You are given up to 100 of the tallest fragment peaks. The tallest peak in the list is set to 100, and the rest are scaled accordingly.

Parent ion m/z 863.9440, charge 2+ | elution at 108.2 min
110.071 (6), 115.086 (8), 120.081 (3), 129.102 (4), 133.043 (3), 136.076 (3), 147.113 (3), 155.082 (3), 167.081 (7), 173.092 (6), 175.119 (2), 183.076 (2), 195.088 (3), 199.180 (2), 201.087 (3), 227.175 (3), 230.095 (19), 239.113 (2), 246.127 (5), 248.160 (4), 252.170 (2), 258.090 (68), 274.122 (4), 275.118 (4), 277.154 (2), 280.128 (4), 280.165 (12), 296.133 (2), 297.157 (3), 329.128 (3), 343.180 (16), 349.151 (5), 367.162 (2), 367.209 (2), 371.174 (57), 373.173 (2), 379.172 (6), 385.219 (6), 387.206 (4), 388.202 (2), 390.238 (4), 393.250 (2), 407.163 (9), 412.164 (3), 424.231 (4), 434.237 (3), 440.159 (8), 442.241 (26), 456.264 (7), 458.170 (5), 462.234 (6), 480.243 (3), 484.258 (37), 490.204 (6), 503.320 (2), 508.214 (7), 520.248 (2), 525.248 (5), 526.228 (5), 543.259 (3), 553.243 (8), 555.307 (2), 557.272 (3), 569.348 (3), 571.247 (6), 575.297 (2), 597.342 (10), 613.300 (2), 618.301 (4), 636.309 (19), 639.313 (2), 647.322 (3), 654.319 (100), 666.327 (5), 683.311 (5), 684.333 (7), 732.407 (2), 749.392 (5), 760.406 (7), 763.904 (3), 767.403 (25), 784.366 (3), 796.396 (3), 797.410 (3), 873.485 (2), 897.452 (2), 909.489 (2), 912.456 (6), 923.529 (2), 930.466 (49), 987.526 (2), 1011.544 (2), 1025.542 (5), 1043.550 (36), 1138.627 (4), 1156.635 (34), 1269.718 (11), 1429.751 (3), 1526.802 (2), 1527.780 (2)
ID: EAPC(cam)ILIYIPDGHTK - almost certain, 99%
Mods: carbamidomethylation on C4
Formula: C78H123N19O23S
Intensity explained: 78%
Bonds covered: 13 of 14
Protein's organism: Mus musculus
Order taken from the database: E1-A2
Marked peaks:
- imm H, 110.07
- y1-H2O, 129.10
- imm C(cam), 133.04
- imm Y, 136.08
- y1, 147.11
- a2, 173.09
- b2-H2O, 183.08
- GH internal, 195.09
- IL-CO internal, 199.18
- b2, 201.09
- IL internal, 227.18
- PC(cam)-CO internal, 230.10
- HT internal, 239.11
- C(cam)I-CO internal, 246.13
- y2, 248.16
- PC(cam) internal, 258.09
- C(cam)I internal, 274.12
- IY internal, 277.15
- b3-H2O, 280.13
- GHT internal, 296.13
- APC(cam) internal, 329.13
- y3-H2O, 367.21
- PC(cam)I internal, 371.17
- y3, 385.22
- C(cam)IL internal, 387.21
- LIY internal, 390.24
- y4-H2O, 424.23
- b4-H2O, 440.16
- y4, 442.24
- b4, 458.17
- PC(cam)IL internal, 484.26
- ILIY internal, 503.32
- PDGHT internal, 508.21
- b5-H2O, 553.24
- y5, 557.27
- PC(cam)ILI internal, 597.34
- y6-H2O, 636.31
- y6, 654.32
- b6-H2O, 666.33
- b6, 684.33
- y7-H2O, 749.39
- PC(cam)ILIY internal, 760.41
- y13²⁺, 763.90
- y7, 767.40
- y8-H2O, 912.46
- y8, 930.47
- y9-H2O, 1025.54
- y9, 1043.55
- y10-H2O, 1138.63
- y10, 1156.64
- y11, 1269.72
- y12, 1429.75
- y13, 1526.80

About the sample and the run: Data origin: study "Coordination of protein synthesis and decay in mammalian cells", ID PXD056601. Origin (species): Mus musculus. The study asks how changes in global protein synthesis rates alter protein degradation and dilution rates in mammalian cells. It combines live-cell imaging and modelling with label-free proteomics of mouse fibroblasts (NIH/3T3) and mouse embryonic stem cells (CGR8) treated with cycloheximide or DMSO vehicle. The digestion used trypsin. How were the spectra acquired? On Orbitrap Exploris 480, using HCD.